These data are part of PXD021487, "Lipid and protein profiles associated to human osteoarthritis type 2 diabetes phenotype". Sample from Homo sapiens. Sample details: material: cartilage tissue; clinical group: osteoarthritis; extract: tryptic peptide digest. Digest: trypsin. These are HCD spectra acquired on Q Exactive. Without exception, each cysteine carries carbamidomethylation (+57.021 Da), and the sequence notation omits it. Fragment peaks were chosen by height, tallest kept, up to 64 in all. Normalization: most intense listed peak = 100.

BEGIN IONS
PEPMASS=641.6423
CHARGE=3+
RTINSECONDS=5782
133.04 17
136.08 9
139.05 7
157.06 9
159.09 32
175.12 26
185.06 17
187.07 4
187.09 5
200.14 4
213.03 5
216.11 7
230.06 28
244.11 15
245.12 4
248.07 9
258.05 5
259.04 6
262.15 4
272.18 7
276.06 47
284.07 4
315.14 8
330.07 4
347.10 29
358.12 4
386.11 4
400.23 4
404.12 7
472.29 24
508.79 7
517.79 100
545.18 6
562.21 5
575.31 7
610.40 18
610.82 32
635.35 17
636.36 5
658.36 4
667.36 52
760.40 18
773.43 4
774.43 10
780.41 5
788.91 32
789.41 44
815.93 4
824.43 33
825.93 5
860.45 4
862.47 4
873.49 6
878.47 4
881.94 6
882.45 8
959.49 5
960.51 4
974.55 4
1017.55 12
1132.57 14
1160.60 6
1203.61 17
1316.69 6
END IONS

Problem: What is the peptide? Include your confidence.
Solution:
1. CDAGWLADGSVRYPISR (99%)

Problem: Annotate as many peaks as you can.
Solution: {"a1": 133.04, "immonium Y": 136.08, "immonium W": 159.09, "y1": 175.12, "internal DA": 187.07, "internal GW-CO": 216.11, "internal GW": 244.11, "y2-NH3": 245.12, "a2": 248.07, "b2-H2O": 258.05, "y2": 262.15, "b2": 276.06, "internal AGW": 315.14, "b3": 347.10, "b4-H2O": 386.11, "internal GSVR": 400.23, "b4": 404.12, "y4": 472.29, "y9-H2O++": 508.79, "y9++": 517.79, "y10++": 575.31, "y11++": 610.82, "y5": 635.35, "y12-H2O++": 658.36, "y12++": 667.36, "y13++": 760.40, "y6-NH3": 774.43, "y14++": 788.91, "y14++ 13C": 789.41, "y15++": 824.43, "y7-NH3": 873.49, "y16++": 881.94, "y9-NH3": 1017.55, "y10-NH3": 1132.57, "y11-NH3": 1203.61, "y12-NH3": 1316.69}